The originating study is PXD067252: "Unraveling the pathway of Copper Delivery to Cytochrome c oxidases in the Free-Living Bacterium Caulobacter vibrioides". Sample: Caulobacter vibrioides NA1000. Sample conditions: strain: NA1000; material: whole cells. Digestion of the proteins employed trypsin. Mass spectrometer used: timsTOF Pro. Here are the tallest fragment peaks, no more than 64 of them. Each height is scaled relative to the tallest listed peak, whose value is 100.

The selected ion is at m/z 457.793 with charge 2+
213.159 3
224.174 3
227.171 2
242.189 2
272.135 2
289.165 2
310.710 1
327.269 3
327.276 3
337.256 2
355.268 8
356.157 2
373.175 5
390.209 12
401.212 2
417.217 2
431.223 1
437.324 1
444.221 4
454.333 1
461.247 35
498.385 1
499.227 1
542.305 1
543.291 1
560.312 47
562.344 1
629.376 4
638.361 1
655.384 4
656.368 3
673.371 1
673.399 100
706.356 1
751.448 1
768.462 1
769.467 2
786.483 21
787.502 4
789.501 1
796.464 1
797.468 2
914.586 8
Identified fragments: 289.165 -> y3 +GGR; 390.209 -> y4 +T; 461.247 -> y5 +A; 560.312 -> y6 +V; 673.399 -> y7 +L; 786.483 -> y8 +I; 242.189 -> b2 +KI; 355.268 -> b3 +L; 454.333 -> b4 +V; 272.135 -> y3-NH3; 444.221 -> y5-NH3; 542.305 -> y6-H2O; 543.291 -> y6-NH3; 655.384 -> y7-H2O; 656.368 -> y7-NH3; 768.462 -> y8-H2O; 769.467 -> y8-NH3; 224.174 -> b2-H2O; 337.256 -> b3-H2O; 327.276 -> a3; 213.159 -> internal-LV
Ranked matches: {"KILVATGGR": "confident"}
PTMs: none; Molecular formula: C40H75N13O11; Calculated mass: 913.5709 Da; Protein's organism: Caulobacter vibrioides; Measured neutral mass: 913.571 Da; Order taken from the database: G7-R9